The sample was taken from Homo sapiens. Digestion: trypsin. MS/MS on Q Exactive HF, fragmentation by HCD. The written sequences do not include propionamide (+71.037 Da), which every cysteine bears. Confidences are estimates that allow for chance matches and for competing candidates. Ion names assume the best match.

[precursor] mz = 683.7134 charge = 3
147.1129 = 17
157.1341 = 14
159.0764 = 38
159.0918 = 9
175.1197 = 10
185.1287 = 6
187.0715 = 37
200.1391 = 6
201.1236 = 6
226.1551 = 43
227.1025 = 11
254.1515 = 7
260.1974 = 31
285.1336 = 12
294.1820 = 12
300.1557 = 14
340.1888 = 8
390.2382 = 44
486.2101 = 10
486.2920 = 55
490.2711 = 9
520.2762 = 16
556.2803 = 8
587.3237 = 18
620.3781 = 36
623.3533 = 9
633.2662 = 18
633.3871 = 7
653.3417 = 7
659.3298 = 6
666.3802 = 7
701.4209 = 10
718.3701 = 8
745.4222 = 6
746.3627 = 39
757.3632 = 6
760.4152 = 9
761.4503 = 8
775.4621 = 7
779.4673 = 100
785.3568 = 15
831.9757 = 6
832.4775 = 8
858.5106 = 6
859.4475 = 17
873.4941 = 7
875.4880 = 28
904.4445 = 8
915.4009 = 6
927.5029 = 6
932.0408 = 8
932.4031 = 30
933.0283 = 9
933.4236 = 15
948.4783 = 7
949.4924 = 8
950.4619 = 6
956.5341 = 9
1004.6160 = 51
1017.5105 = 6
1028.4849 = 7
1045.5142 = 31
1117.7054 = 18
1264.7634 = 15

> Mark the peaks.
[(779.4673, "y7"), (486.2920, "y4"), (1004.6160, "y9"), (390.2382, "y7^2+"), (226.1551, "internal PK"), (159.0764, "a2"), (187.0715, "b2"), (260.1974, "y2"), (1045.5142, "b9"), (875.4880, "y15^2+"), (1117.7054, "y10"), (147.1129, "y1"), (520.2762, "internal PPVPE"), (1264.7634, "y11"), (785.3568, "b7"), (157.1341, "internal AL-CO"), (300.1557, "b3"), (285.1336, "internal FH"), (294.1820, "internal PPV"), (227.1025, "internal PE"), (486.2101, "internal SNFH"), (701.4209, "y12^2+"), (340.1888, "internal PEI"), (832.4775, "y14^2+ M+1"), (932.0408, "y16^2+"), (761.4503, "y7-H2O"), (1028.4849, "b9-NH3"), (1017.5105, "a9"), (831.9757, "y14^2+"), (915.4009, "b8-NH3"), (201.1236, "internal LS"), (185.1287, "internal AL"), (757.3632, "a7")]

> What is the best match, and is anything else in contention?
DALSNFHFIPKPPVPEIK
Estimated confidence: secure

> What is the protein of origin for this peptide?
U3 small nucleolar ribonucleoprotein protein MPP10 (MPHOSPH10, O00566), residues 508 to 525.

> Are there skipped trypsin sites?
Zero.